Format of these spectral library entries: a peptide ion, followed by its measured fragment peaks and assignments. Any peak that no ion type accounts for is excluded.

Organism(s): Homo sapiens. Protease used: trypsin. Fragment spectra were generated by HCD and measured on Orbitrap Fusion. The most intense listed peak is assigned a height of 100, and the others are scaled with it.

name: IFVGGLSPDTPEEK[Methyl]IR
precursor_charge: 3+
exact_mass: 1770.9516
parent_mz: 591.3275
data:
  120.081: 27  # imm(F)
  173.128: 5  # int(LS-CO)
  175.119: 6  # y1
  201.123: 6  # int(LS)
  214.118: 5  # int(VGG)
  219.149: 10  # int(FV-CO)
  228.134: 5  # int(GGL)
  233.165: 62  # a2
  240.134: 3  # int(GLS-H2O)
  247.144: 3  # int(FV)
  258.145: 7  # int(GLS)
  261.160: 52  # b2
  288.203: 3  # y2
  315.166: 7  # int(GGLS)
  360.228: 3  # b3
  393.229: 2  # y6++
  430.313: 3  # y3
  443.753: 14  # y7++
  549.793: 34  # y9++
  559.356: 5  # y4
  593.309: 31  # y10++
  649.850: 5  # y11++
  678.360: 19  # y12++
  697.867: 5  # y13-H2O++
  706.871: 100  # y13++
  747.400: 4  # y14-H2O++
  756.406: 94  # y14++
  785.450: 16  # y6
  829.940: 19  # y15++
  886.496: 16  # y7
  1001.524: 6  # y8
  1098.577: 41  # y9
  1185.609: 13  # y10
ID confidence: fairly high

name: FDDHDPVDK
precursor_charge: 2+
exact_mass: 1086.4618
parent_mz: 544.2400
data:
  110.071: 22  # imm(H)
  120.080: 100  # imm(F)
  129.102: 38  # y1-H2O
  130.086: 24  # y1-NH3
  147.112: 46  # y1
  235.107: 11  # a2
  253.092: 12  # int(DH)
  262.139: 53  # y2
  263.101: 12  # b2
  355.675: 15  # y6++
  368.119: 13  # int(DDH)
  413.189: 46  # y7++
  458.259: 86  # y4
  470.702: 31  # y8++
  487.192: 13  # a4
  515.187: 11  # b4
  573.287: 20  # y5
  630.213: 92  # b5
  710.343: 14  # y6
  825.370: 22  # y7
  826.334: 31  # b7
  940.396: 16  # y8
  941.365: 29  # b8
ID confidence: high